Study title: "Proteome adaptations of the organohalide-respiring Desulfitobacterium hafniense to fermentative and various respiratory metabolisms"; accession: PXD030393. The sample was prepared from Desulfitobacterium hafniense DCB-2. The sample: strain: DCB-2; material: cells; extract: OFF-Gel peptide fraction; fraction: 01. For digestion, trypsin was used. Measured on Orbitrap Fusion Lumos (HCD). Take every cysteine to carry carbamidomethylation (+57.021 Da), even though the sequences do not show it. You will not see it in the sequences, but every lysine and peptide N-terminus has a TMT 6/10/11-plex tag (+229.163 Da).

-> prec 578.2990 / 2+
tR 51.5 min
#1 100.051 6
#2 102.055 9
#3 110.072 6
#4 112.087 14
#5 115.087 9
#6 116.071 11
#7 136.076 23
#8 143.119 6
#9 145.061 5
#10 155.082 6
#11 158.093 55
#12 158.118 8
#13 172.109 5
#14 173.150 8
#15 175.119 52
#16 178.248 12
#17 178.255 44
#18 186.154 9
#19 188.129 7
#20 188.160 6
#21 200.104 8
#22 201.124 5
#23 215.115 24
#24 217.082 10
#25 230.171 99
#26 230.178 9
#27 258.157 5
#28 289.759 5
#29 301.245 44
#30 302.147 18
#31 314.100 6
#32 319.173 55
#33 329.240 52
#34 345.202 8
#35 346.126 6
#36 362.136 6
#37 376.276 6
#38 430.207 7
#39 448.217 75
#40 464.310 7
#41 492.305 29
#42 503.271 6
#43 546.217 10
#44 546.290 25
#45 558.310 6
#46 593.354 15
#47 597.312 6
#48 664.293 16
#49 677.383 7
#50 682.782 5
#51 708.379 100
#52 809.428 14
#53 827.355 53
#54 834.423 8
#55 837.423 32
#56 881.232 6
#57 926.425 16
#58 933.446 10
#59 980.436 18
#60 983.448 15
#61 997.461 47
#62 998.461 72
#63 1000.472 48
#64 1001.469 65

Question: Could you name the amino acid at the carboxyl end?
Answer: Arginine, R.

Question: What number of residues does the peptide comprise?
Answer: 8 residues long.

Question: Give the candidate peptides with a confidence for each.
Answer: VYTDESGR
Probability correct: 99%

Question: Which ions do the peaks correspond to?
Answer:
mz,ion
102.055,E immonium
112.087,R-NH3 immonium
136.076,Y immonium
145.061,internal SG
158.093,y1-NH3+
175.119,y1+
215.115,y2-NH3+
217.082,internal TD
230.171,cleaved tag
301.245,a1+
302.147,y3-NH3+
319.173,y3+
329.240,b1+
346.126,internal TDE
430.207,y4-H2O+
448.217,y4+
464.310,a2+
492.305,b2+
546.217,y5-NH3+
593.354,b3+
664.293,y6+
708.379,b4+
809.428,a5+
827.355,y7+
837.423,b5+

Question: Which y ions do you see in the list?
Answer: y1, y3, y4, y6 and y7.